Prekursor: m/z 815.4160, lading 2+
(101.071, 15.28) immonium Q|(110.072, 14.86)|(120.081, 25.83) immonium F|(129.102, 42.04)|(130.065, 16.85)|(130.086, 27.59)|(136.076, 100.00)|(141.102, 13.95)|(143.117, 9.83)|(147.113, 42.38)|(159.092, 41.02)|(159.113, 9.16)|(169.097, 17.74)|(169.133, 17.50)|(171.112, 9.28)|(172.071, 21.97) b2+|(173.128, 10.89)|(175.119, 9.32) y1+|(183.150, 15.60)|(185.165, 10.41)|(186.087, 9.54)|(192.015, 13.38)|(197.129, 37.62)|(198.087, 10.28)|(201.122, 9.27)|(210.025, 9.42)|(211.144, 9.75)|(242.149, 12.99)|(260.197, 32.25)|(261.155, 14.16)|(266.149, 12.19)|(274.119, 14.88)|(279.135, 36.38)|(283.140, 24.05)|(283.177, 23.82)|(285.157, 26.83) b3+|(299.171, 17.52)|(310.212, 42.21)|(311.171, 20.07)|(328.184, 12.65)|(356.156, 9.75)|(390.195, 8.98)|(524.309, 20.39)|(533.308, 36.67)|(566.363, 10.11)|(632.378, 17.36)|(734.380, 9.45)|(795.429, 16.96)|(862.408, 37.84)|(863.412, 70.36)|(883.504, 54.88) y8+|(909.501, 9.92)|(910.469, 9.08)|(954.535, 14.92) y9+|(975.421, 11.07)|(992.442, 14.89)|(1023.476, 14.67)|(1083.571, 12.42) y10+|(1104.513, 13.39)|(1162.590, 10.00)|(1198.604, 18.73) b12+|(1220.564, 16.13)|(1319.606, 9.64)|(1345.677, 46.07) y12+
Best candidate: NGIFDEAPLAGLEQR
Conf.: confident
Alternative assignments: nothing close
Modified residues: none | Chemical formula: C71H112N20O24 | Calculated mass: 1628.8158 Da | Mass error: +1.0 ppm | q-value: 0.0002 | Measured neutral mass: 1628.817 Da

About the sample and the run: The digest was prepared with trypsin. Charge deconvolution was applied to those fragments whose charge was readable.